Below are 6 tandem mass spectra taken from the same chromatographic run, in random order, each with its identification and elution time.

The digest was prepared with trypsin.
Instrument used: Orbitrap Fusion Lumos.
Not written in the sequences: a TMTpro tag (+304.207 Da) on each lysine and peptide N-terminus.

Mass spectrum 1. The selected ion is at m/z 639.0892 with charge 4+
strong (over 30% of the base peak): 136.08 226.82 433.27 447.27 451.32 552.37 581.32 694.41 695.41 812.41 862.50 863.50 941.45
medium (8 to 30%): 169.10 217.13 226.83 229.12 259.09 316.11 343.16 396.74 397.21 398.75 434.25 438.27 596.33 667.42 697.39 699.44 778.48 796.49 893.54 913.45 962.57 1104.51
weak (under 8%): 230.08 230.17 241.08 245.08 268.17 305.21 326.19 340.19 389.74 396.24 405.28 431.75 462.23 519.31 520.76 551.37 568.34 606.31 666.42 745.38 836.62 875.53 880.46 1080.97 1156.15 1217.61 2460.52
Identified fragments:
| m/z | ion |
|---|---|
| 451.32 | y1+ +K |
| 552.37 | y2+ +T |
| 699.44 | y3+ +F |
| 796.49 | y4+ +P |
| 398.75 | y4++ |
| 893.54 | y5+ +P |
| 447.27 | y5++ |
| 433.27 | b1+ +Q |
| 596.33 | b2+ +Y |
| 697.39 | b3+ +T |
| 812.41 | b4+ +D |
| 941.45 | b5+ +E |
| 1104.51 | b6+ +Y |
| 1217.61 | b7+ +L |
| 778.48 | y4-H2O+ |
| 389.74 | y4-H2O++ |
| 875.53 | y5-H2O+ |
| 438.27 | y5-H2O++ |
| 405.28 | a1+ |
| 568.34 | a2+ |
| 913.45 | a5+ |
| 229.12 | int LD |
| 230.08 | int DN |
| 245.08 | int DE |
| 343.16 | int LDN |
| 136.08 | immonium Y |
| 305.21 | whole tag |
Possible sequences:
1. QYTDEYLDNITPPFTK: high
Recorded at 82.0 min

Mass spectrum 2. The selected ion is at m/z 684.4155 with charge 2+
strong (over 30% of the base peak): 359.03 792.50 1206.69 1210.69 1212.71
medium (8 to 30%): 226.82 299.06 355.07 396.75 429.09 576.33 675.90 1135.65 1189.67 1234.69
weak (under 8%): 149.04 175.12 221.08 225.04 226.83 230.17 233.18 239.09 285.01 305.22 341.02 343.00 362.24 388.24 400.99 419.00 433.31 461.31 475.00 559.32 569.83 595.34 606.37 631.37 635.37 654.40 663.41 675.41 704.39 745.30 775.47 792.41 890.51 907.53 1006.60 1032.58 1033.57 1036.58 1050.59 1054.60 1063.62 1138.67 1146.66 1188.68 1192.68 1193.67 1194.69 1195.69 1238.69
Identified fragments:
| m/z | ion |
|---|---|
| 175.12 | y1+ +R |
| 792.50 | y4+ +QGK |
| 396.75 | y4++ |
| 907.53 | y5+ +D |
| 1006.60 | y6+ +V |
| 362.24 | b1+ +G |
| 461.31 | b2+ +V |
| 576.33 | b3+ +D |
| 704.39 | b4+ +Q |
| 775.47 | y4-NH3+ |
| 388.24 | y4-NH3++ |
| 890.51 | y5-NH3+ |
| 433.31 | a2+ |
| 675.41 | p-H2O++ |
| 675.90 | p-NH3++ |
| 305.22 | whole tag |
Possible sequences:
1. GVDQGKR: fairly high
Recorded at 29.0 min

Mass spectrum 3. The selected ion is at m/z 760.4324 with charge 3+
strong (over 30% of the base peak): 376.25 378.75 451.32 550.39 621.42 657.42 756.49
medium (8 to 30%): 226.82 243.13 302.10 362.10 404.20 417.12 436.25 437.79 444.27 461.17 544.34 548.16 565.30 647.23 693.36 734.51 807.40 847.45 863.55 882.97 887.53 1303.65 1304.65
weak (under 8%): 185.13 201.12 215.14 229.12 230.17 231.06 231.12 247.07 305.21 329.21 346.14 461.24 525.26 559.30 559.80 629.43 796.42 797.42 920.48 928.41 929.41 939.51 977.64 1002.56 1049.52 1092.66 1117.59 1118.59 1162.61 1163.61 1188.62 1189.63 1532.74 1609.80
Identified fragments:
| m/z | ion |
|---|---|
| 451.32 | y1+ +K |
| 550.39 | y2+ +V |
| 621.42 | y3+ +A |
| 734.51 | y4+ +L |
| 863.55 | y5+ +E |
| 376.25 | b1+ +A |
| 544.34 | b3+ +PA |
| 657.42 | b4+ +I |
| 756.49 | b5+ +V |
| 887.53 | b6+ +M |
| 1002.56 | b7+ +D |
| 1117.59 | b8+ +D |
| 1188.62 | b9+ +A |
| 1303.65 | b10+ +D |
| 629.43 | a4+ |
| 185.13 | int AI |
| 201.12 | int DL-CO |
| 215.14 | int LE-CO |
| 229.12 | int DL |
| 231.06 | int DD |
| 231.12 | int VM |
| 243.13 | int LE |
| 247.07 | int MD |
| 302.10 | int DDA |
| 346.14 | int VMD |
| 362.10 | int MDD |
| 417.12 | int DDAD |
| 461.17 | int VMDD |
| 305.21 | whole tag |
| 1304.65 | b10+ isotope |
Possible sequences:
1. APAIVMDDADLELAVK: high
Recorded at 85.9 min

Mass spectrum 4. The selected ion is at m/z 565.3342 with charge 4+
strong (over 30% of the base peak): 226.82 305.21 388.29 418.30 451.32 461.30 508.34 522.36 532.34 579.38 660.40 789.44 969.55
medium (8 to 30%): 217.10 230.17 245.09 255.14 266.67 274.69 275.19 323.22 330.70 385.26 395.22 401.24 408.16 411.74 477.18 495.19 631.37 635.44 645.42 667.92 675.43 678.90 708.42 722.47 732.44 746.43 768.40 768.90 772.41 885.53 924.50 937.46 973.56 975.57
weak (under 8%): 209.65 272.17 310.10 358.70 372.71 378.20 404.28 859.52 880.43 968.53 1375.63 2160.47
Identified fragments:
| m/z | ion |
|---|---|
| 451.32 | y1+ +K |
| 508.34 | y2+ +G |
| 579.38 | y3+ +A |
| 708.42 | y4+ +E |
| 924.50 | y6+ +ES |
| 678.90 | y7++ +K |
| 418.30 | b1+ +L |
| 532.34 | b2+ +N |
| 660.40 | b3+ +Q |
| 789.44 | b4+ +E |
| 667.92 | b6++ +IK |
| 732.44 | b7++ +E |
| 772.41 | b4-NH3+ |
| 675.43 | int EIK |
| 305.21 | whole tag |
Possible sequences:
1. LNQEIKESEAGK: high
Recorded at 56.0 min

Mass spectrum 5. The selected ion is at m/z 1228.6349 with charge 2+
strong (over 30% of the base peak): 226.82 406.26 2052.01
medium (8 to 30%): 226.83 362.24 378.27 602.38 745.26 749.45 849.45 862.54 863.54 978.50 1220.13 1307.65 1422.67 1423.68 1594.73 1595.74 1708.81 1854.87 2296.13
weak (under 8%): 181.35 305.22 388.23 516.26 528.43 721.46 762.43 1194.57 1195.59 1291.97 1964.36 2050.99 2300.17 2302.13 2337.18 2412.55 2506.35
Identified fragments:
| m/z | ion |
|---|---|
| 388.23 | y3+ +VNR |
| 762.43 | y7+ |
| 849.45 | y8+ +S |
| 978.50 | y9+ +E |
| 1194.57 | y11+ +TD |
| 1307.65 | y12+ +L |
| 1422.67 | y13+ +D |
| 1594.73 | y15+ +GD |
| 1854.87 | y17+ +FL |
| 2050.99 | y19+ +PV |
| 406.26 | b1+ +T |
| 602.38 | b3+ +PV |
| 749.45 | b4+ +F |
| 862.54 | b5+ +L |
| 378.27 | a1+ |
| 1220.13 | p-NH3++ |
| 863.54 | b5+ isotope |
| 1195.59 | y11+ isotope |
| 1423.68 | y13+ isotope |
| 1595.74 | y15+ isotope |
Possible sequences:
1. TPVFLGDDLTDESGFAVVNR: high
Recorded at 84.6 min

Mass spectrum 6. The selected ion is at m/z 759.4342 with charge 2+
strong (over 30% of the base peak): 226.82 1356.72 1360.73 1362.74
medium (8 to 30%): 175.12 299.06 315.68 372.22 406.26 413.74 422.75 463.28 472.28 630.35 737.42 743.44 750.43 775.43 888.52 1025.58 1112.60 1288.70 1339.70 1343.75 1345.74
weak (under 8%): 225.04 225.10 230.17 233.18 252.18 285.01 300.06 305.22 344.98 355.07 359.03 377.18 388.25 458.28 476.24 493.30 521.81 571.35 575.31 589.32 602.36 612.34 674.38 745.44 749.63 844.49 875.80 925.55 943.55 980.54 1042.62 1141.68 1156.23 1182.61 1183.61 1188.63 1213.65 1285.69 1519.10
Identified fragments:
| m/z | ion |
|---|---|
| 175.12 | y1+ +R |
| 377.18 | y3+ +SD |
| 476.24 | y4+ +V |
| 575.31 | y5+ +V |
| 674.38 | y6+ +V |
| 775.43 | y7+ +T |
| 888.52 | y8+ +I |
| 1025.58 | y9+ +H |
| 1112.60 | y10+ +S |
| 406.26 | b1+ +T |
| 493.30 | b2+ +S |
| 630.35 | b3+ +H |
| 743.44 | b4+ +I |
| 844.49 | b5+ +T |
| 422.75 | b5++ |
| 943.55 | b6+ +V |
| 472.28 | b6++ |
| 1042.62 | b7+ +V |
| 521.81 | b7++ |
| 1141.68 | b8+ +V |
| 571.35 | b8++ |
| 1343.75 | b10+ +SD |
| 612.34 | b3-H2O+ |
| 413.74 | b5-H2O++ |
| 925.55 | b6-H2O+ |
| 463.28 | b6-H2O++ |
| 602.36 | a3+ |
| 750.43 | p-H2O++ |
| 225.10 | int SH |
| 305.22 | whole tag |
Possible sequences:
1. TSHITVVVSDR: high
Recorded at 44.7 min